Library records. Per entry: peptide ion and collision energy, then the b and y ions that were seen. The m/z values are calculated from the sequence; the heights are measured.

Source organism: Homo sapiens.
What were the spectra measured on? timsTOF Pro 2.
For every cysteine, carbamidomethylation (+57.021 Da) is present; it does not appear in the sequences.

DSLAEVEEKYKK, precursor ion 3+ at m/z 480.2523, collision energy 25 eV
275.208 (33) <y2+>
438.271 (19) <y3+>
462.263 (26) <y7++>
516.230 (20) <b5+>
526.785 (37) <y8++>
562.303 (100) <y9++>
566.366 (18) <y4+>
618.845 (52) <y10++>
695.409 (15) <y5+>
824.451 (22) <y6+>
923.520 (3) <y7+>
1052.562 (17) <y8+>
1123.599 (3) <y9+>

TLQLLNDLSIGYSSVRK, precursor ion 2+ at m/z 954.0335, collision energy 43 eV
215.139 (100) <b2+>
343.198 (73) <b3+>
456.282 (34) <b4+>
489.314 (56) <y4+>
569.366 (52) <b5+>
576.346 (50) <y5+>
683.409 (59) <b6+>
739.410 (34) <y6+>
796.431 (58) <y7+>
798.436 (39) <b7+>
909.515 (18) <y8+>
996.547 (51) <y9+>
998.552 (33) <b9+>
1109.631 (35) <y10+>
1224.658 (69) <y11+>
1338.701 (49) <y12+>
1451.785 (23) <y13+>

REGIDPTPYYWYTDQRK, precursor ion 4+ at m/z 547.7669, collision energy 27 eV
286.145 (27) <b5++>
324.177 (42) <y5++>
343.172 (30) <b3+>
385.196 (37) <b7++>
431.272 (17) <y3+>
456.257 (22) <b4+>
498.749 (25) <y7++>
546.299 (34) <y4+>
571.283 (79) <b5+>
580.280 (56) <y8++>
647.347 (34) <y5+>
668.336 (26) <b6+>
710.338 (100) <y10++>
769.384 (41) <b7+>
809.388 (37) <y12++>
810.410 (44) <y6+>
866.902 (23) <y13++>
996.490 (29) <y7+>
1159.553 (27) <y8+>
1322.616 (10) <y9+>

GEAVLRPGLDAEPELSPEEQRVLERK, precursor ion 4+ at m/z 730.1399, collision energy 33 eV
258.108 (6) <b3+>
303.214 (11) <y2+>
357.177 (41) <b4+>
390.722 (29) <b8++>
464.788 (40) <y7++>
470.261 (25) <b5+>
504.777 (36) <b10++>
529.309 (25) <y8++>
540.296 (17) <b11++>
604.817 (31) <b12++>
626.362 (41) <b6+>
642.357 (41) <y10++>
685.873 (19) <y11++>
717.865 (19) <b14++>
723.415 (20) <b7+>
742.415 (39) <y12++>
806.936 (27) <y13++>
855.463 (100) <y14++>
893.520 (18) <b9+>
919.984 (25) <y15++>
955.503 (18) <y16++>
1008.547 (21) <b10+>
1079.584 (15) <b11+>
1098.069 (21) <y19++>
1146.595 (28) <y20++>
1208.627 (31) <b12+>

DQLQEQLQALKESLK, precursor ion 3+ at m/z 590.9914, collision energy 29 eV
244.093 (36) <b2+>
347.229 (28) <y3+>
357.177 (52) <b3+>
394.747 (33) <y7++>
485.235 (17) <b4+>
515.319 (34) <y9++>
579.348 (2) <y10++>
604.366 (28) <y5+>
614.278 (23) <b5+>
643.869 (48) <y11++>
707.899 (66) <y12++>
717.451 (35) <y6+>
742.337 (15) <b6+>
756.389 (10) <b13++>
764.441 (100) <y13++>
788.488 (15) <y7+>
855.421 (15) <b7+>
916.546 (22) <y8+>
983.479 (14) <b8+>
1029.630 (15) <y9+>
1157.689 (21) <y10+>
1286.731 (6) <y11+>

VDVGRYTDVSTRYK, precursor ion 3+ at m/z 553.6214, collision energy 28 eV
310.176 (48) <y2+>
327.682 (53) <y5++>
377.216 (40) <y6++>
453.719 (78) <b8++>
466.277 (27) <y3+>
485.254 (35) <y8++>
527.294 (55) <b5+>
567.325 (58) <y4+>
654.357 (100) <y5+>
673.347 (50) <y11++>
675.344 (31) <b12++>
690.357 (24) <b6+>
722.881 (60) <y12++>
753.425 (40) <y6+>
780.394 (82) <y13++>
868.452 (21) <y7+>
906.432 (27) <b8+>
1005.500 (35) <b9+>

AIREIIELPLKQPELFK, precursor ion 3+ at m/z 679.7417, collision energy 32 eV
294.181 (49) <y2+>
407.265 (57) <y3+>
469.787 (48) <b8++>
470.272 (50) <b4+>
536.308 (41) <y4+>
550.329 (40) <y9++>
583.356 (32) <b5+>
606.871 (65) <y10++>
633.361 (53) <y5+>
638.903 (25) <b11++>
696.440 (22) <b6+>
702.932 (69) <b12++>
761.419 (43) <y6+>
815.980 (50) <b14++>
825.483 (100) <b7+>
872.522 (62) <b15++>
889.514 (50) <y7+>
938.567 (87) <b8+>
946.056 (61) <b16++>
1002.598 (33) <y8+>
1099.651 (43) <y9+>
1148.704 (39) <b10+>

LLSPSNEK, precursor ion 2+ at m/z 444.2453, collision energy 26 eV
227.175 (60) <b2+>
276.155 (47) <y2+>
390.198 (64) <y3+>
477.230 (73) <y4+>
574.283 (30) <y5+>
661.315 (100) <y6+>
741.378 (6) <b7+>
774.399 (92) <y7+>

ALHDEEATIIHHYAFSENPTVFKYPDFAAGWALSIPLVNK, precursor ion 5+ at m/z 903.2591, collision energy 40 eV
360.224 (58) <y3+>
473.308 (19) <y4+>
570.361 (100) <y5+>
683.445 (52) <y6+>
695.299 (22) <b6+>
770.477 (15) <y7+>
883.561 (51) <y8+>
918.439 (44) <b16++>
931.496 (44) <y17++>
954.598 (57) <y9+>
982.961 (39) <b17++>
1039.982 (57) <b18++>
1069.078 (10) <y19++>
1118.612 (56) <y20++>
1139.032 (50) <b20++>
1188.566 (45) <b21++>
1197.699 (25) <y11+>
1262.101 (24) <b22++>
1326.148 (41) <b23++>

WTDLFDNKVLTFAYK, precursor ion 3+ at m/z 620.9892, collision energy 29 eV
403.161 (58) <b3+>
485.292 (97) <y8++>
542.313 (55) <y9++>
599.827 (54) <y10++>
629.329 (53) <y5+>
667.343 (63) <b11++>
673.361 (28) <y11++>
729.903 (45) <y12++>
742.413 (77) <y6+>
778.341 (34) <b6+>
787.417 (100) <y13++>
837.940 (52) <y14++>
841.482 (53) <y7+>
1232.631 (23) <b10+>